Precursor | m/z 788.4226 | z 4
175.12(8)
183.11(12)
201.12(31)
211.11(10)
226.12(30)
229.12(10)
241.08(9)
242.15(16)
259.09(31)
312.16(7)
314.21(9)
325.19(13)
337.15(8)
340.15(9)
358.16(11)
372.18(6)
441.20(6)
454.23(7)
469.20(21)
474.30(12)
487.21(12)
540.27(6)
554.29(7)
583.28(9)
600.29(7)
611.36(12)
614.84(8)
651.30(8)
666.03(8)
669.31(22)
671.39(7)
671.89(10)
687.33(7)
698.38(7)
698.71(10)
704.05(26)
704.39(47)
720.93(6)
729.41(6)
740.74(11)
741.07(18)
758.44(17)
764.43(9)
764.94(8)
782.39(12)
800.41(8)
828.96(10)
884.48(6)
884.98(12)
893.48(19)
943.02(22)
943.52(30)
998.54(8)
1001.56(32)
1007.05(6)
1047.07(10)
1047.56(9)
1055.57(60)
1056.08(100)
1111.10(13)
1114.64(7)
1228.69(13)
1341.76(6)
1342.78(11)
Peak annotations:
175.12 → y1 +R
474.30 → y4 +SIV
611.36 → y5 +H
758.44 → y6 +F
1001.56 → y8 +GK[+58.0055]
1114.64 → y9 +L
1228.69 → y10 +N
614.84 → y10(2+)
1341.76 → y11 +L
671.39 → y11(2+)
720.93 → y12(2+) +V
764.43 → y13(2+) +S
828.96 → y14(2+) +E
893.48 → y15(2+) +E
943.02 → y16(2+) +V
1007.05 → y17(2+) +Q
1055.57 → y18(2+) +P
704.05 → y18(3+)
229.12 → b2 +EV
358.16 → b3 +E
487.21 → b4 +E
600.29 → b5 +I
687.33 → b6 +S
800.41 → b7 +L
884.48 → y15-H2O(2+)
884.98 → y15-NH3(2+)
998.54 → y17-NH3(2+)
1047.07 → y18-NH3(2+)
1111.10 → y19-NH3(2+)
211.11 → b2-H2O
340.15 → b3-H2O
469.20 → b4-H2O
669.31 → b6-H2O
782.39 → b7-H2O
201.12 → a2
226.12 → int. QP
241.08 → int. EE-H2O
242.15 → int. LQ
259.09 → int. EE
314.21 → int. ISL
325.19 → int. PQV
372.18 → int. EEI
454.23 → int. PQVE
583.28 → int. PQVEE
671.89 → y11(2+)+i
704.39 → y18(3+)+i
943.52 → y16(2+)+i
1056.08 → y18(2+)+i
Peptide call: EVEEISLLQPQVEESVLNLGK[+58.0055]FHSIVR
P(correct): 0.75
Could also be: other (confidence 0.25)
Observed mass: 3149.661 Da

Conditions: The sample was prepared from Homo sapiens. Experimental condition: material: immortalized podocytes, streptavidin pulldown. Enzyme: trypsin. Which instrument? Orbitrap Fusion.